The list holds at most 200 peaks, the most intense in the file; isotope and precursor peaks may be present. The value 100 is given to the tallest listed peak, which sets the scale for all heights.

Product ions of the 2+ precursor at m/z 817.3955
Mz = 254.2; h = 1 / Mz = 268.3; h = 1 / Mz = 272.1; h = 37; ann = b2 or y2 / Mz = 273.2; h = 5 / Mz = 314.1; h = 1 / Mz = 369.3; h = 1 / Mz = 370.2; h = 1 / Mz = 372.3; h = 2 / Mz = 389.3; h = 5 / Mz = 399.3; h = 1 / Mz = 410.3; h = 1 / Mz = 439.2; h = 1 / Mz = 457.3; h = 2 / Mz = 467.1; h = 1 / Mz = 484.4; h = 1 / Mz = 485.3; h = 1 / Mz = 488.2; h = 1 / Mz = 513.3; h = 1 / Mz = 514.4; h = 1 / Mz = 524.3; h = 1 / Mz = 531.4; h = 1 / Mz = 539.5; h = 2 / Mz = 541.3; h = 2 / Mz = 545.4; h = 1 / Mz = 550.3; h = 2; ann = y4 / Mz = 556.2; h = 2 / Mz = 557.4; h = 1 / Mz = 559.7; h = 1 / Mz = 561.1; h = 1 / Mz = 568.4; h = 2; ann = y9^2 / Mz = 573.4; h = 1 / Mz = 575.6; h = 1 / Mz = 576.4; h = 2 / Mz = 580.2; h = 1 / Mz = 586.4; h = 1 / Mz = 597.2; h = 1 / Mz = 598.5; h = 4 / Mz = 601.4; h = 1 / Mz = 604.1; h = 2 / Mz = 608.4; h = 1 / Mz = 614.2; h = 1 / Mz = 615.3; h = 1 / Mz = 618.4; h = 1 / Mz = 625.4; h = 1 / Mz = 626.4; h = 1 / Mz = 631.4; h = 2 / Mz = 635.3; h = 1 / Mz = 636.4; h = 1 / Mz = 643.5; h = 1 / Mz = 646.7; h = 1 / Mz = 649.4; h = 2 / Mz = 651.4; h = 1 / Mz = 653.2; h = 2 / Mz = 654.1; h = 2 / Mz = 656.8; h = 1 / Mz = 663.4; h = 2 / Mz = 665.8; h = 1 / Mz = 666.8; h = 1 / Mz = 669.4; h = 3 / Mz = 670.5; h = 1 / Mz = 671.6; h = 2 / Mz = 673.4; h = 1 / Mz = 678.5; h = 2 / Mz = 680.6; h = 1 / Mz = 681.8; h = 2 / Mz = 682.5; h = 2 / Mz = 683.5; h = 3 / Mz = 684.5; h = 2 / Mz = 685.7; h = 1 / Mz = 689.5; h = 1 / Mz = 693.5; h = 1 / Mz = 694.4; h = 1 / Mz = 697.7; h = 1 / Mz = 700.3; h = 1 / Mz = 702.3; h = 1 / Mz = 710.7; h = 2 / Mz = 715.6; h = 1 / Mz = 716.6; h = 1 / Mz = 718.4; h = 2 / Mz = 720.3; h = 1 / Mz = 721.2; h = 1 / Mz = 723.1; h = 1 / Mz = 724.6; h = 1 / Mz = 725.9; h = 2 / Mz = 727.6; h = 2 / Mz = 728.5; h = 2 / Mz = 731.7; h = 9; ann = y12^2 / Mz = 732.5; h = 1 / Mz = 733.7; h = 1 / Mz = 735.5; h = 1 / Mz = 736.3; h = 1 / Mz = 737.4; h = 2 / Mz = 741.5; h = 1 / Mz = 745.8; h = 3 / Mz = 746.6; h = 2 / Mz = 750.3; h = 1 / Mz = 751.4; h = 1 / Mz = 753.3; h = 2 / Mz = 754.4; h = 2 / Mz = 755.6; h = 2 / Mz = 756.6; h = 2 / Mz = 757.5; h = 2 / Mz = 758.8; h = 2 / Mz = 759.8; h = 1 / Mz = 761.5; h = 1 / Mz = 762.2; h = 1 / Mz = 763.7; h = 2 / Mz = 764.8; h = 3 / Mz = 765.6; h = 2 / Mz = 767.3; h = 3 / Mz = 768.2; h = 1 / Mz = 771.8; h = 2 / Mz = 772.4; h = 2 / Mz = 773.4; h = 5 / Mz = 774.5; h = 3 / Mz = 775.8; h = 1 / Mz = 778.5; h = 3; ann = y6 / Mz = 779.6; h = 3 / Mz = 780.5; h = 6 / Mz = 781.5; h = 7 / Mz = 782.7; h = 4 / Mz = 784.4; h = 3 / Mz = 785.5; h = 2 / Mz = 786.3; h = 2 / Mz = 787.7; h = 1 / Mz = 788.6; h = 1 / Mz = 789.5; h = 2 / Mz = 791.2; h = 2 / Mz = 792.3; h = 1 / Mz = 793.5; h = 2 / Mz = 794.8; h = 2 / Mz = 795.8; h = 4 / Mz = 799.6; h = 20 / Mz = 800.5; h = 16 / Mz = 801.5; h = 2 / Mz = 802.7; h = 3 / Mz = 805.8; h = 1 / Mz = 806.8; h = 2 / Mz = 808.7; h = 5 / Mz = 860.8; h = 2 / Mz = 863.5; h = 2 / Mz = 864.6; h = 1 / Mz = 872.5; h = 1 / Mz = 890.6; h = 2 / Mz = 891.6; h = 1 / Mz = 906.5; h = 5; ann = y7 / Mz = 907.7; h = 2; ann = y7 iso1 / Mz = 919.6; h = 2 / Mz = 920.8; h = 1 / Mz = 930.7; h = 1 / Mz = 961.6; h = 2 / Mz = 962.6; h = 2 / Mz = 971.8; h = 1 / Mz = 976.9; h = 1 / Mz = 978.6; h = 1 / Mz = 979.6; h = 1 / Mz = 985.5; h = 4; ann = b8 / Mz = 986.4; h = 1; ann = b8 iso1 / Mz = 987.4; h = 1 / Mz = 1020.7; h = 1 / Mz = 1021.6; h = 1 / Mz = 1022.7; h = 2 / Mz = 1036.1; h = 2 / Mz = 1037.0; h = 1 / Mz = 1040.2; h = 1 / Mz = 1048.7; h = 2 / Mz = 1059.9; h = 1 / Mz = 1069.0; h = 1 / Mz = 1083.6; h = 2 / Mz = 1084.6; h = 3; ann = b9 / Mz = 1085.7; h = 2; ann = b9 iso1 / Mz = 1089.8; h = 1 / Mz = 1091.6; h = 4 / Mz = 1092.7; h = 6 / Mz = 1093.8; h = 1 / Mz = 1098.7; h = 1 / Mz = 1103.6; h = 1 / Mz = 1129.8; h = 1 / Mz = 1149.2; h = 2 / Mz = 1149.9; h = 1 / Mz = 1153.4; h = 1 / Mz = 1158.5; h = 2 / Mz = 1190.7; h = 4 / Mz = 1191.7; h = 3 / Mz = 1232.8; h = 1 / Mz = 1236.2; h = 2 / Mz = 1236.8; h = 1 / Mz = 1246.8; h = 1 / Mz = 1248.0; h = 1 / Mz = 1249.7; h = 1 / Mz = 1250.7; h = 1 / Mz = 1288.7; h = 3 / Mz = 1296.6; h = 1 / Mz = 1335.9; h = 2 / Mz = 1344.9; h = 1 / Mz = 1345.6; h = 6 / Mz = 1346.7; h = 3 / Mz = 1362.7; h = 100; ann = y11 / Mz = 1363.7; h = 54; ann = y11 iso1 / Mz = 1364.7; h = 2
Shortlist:
- [+57.0215]-DVLNNDKEVYDPR | 45%
- anything else | 55%

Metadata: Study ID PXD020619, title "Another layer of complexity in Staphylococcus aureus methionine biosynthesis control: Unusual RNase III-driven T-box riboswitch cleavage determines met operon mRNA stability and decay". The specimen is from Staphylococcus aureus subsp. aureus str. Newman. The enzyme used for digestion was trypsin. Fragmentation by CID. Fragment tolerance: 0.5 m/z.